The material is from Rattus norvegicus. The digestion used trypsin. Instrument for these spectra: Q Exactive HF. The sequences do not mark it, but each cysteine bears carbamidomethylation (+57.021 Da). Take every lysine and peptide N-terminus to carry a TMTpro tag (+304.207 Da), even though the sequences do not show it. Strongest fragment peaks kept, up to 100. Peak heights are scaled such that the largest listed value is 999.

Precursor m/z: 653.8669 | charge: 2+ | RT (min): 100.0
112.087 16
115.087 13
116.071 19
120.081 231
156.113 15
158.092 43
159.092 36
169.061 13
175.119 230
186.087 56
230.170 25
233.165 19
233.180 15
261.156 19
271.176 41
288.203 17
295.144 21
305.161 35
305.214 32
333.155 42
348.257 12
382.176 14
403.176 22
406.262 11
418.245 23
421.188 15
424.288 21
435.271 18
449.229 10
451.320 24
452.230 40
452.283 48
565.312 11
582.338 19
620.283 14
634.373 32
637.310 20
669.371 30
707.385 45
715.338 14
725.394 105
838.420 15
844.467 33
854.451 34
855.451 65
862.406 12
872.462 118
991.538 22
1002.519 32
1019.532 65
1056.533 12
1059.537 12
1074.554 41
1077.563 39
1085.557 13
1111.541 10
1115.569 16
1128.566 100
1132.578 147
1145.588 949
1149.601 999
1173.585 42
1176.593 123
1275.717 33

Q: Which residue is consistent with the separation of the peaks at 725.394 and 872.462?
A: It works out to 147.068, which fits phenylalanine (F) (residue mass 147.068).

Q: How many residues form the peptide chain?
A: Its length is 7 residues.

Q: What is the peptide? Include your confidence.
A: FWSFFLR
ID confidence: firm
Not ruled out: none

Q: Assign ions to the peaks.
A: {"immonium R-17": 112.087, "immonium F": 120.081, "y1-17": 158.092, "immonium W": 159.092, "y1": 175.119, "y2-17": 271.176, "y2": 288.203, "tag ion": 305.214, "int. SFF": 382.176, "int. WSF-18": 403.176, "y3-17": 418.245, "int. WSF": 421.188, "a1": 424.288, "y3": 435.271, "b1": 452.283, "y4-17": 565.312, "y4": 582.338, "y5": 669.371, "b3-18": 707.385, "b3": 725.394, "y6-17": 838.420, "a4": 844.467, "b4-18": 854.451, "y6": 855.451, "b4": 872.462, "a5": 991.538, "b5": 1019.532}

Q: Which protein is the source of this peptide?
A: La ribonucleoprotein 1, translational regulator (Larp1, A0A8I6GJC3), residues 1027 to 1033; it is shared, with other genes numbering 2.

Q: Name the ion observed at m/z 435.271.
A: The peak at m/z 435.271 comes from y3, that is, the last 3 residues (FLR), charge 1+.

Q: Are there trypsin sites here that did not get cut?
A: None present.